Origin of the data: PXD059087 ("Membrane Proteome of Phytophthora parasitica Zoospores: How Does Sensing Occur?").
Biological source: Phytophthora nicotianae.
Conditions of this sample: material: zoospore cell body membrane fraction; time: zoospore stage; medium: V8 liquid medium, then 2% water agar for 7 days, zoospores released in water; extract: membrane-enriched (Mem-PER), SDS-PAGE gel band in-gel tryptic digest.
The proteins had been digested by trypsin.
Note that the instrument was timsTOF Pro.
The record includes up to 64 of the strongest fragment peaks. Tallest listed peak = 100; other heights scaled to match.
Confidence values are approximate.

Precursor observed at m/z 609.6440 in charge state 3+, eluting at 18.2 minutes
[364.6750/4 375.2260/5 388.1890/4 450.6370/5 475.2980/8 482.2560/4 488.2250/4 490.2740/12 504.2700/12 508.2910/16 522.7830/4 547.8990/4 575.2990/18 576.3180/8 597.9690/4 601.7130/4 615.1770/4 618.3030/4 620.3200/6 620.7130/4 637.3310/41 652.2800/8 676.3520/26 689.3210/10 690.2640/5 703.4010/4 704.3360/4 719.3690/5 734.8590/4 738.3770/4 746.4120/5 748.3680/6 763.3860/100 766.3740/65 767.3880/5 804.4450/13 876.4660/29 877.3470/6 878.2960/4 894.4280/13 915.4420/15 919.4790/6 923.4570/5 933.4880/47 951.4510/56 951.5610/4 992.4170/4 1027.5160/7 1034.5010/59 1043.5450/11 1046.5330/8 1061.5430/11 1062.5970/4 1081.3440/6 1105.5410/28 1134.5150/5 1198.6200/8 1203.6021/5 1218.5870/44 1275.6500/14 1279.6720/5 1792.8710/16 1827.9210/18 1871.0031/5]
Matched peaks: [(375.2260, "y(3)"), (504.2700, "y(4)"), (575.2990, "y(5)"), (676.3520, "y(6)"), (763.3860, "y(7)"), (876.4660, "y(8)"), (933.4880, "y(9)"), (1061.5430, "y(10)"), (508.2910, "b(5)"), (637.3310, "b(6)"), (766.3740, "b(7)"), (894.4280, "b(8)"), (951.4510, "b(9)"), (1043.5450, "y(10)-H2O"), (490.2740, "b(5)-H2O"), (748.3680, "b(7)-H2O"), (1046.5330, "b(10)-H2O"), (618.3030, "b(12)-NH3^2"), (767.3880, "b(15)-H2O^2"), (738.3770, "a(7)"), (923.4570, "a(9)")]
Matches:
1. HLGVTEEQGLSTAEVEK: 0.99
Modified residues: none
Precursor neutral mass: 1825.910 Da
Apparently also in the isolation window: IADDTDINTLK [z=2] - y(6) 703.4010, y(7) 804.4450, y(8) 919.4790, y(9) 1034.5010, y(10) 1105.5410